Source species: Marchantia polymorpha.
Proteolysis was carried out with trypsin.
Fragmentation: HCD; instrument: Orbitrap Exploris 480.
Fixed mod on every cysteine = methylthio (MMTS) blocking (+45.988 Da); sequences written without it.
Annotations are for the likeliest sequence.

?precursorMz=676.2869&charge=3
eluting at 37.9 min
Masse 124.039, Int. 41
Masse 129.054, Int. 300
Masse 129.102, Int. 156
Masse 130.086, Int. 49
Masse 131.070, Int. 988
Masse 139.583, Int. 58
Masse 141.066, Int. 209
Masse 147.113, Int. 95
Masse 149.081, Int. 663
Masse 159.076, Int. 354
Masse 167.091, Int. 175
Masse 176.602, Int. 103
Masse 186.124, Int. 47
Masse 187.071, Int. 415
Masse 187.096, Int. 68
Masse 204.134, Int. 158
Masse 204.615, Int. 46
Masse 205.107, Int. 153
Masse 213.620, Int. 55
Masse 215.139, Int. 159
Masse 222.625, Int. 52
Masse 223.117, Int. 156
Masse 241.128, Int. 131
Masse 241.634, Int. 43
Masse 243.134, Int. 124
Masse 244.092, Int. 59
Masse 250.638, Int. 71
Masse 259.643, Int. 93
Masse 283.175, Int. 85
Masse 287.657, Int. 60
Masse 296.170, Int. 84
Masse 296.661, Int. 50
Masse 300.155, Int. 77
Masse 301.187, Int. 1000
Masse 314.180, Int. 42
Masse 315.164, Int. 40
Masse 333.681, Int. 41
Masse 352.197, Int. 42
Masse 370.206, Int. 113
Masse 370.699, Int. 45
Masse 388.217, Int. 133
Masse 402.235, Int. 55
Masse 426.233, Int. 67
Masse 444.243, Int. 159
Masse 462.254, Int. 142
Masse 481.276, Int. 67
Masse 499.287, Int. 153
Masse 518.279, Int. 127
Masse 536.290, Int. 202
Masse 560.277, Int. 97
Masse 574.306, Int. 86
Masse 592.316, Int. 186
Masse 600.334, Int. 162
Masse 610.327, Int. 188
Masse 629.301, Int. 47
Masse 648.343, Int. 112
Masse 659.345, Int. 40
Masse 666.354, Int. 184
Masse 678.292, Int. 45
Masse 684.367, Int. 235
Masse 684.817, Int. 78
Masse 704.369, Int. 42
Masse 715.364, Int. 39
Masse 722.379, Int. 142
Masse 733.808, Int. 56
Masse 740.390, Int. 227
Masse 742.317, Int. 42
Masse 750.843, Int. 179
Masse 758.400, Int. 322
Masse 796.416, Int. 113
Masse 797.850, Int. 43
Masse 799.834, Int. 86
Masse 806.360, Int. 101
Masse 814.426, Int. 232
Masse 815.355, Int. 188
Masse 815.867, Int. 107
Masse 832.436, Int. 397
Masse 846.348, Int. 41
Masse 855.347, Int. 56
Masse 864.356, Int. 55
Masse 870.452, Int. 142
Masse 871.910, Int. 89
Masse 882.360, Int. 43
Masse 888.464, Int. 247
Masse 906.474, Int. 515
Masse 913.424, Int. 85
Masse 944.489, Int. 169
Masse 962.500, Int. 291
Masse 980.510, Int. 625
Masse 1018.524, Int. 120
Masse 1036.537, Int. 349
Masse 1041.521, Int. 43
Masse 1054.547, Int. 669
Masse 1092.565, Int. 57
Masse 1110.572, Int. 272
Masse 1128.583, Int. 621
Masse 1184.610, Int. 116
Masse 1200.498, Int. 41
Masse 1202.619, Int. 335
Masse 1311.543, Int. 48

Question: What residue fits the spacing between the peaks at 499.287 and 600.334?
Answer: With a residue mass of 101.048, threonine (T) matches the gap of 101.047.

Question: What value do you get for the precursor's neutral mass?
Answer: Take the m/z, subtract 1.00728, multiply what remains by 3, and you get 2025.839 Da.

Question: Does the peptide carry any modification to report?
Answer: Yes. The peptide carries the following: phosphorylation on S11.

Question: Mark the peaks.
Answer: 147.113 [y1+ +K] | 204.134 [y2+ +G] | 301.187 [y3+ +P] | 402.235 [y4+ +T] | 499.287 [y5+ +P] | 600.334 [y6+ +T] | 715.364 [y7+ +D] | 882.360 [y8+ +S(+79.97)] | 678.292 [y12++] | 742.317 [y13++ +Q] | 799.834 [y14++ +D] | 864.356 [y15++ +E] | 187.071 [b2+ +GE] | 300.155 [b3+ +I] | 129.102 [y1-H2O+] | 130.086 [y1-NH3+] | 186.124 [y2-H2O+] | 283.175 [y3-H2O+] | 481.276 [y5-H2O+] | 241.634 [y5-NH3++] | 913.424 [y9-H3PO4+] | 1041.521 [y10-H3PO4+] | 629.301 [y12-H3PO4++] | 733.808 [y13-NH3++] | 750.843 [y14-H3PO4++] | 855.347 [y15-H2O++] | 871.910 [y16-H3PO4++] | 159.076 [a2+]

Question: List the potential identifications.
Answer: GEIEDQSEKES(+79.97)DTPTPGK
Posterior probability: 95%
Other possibilities: none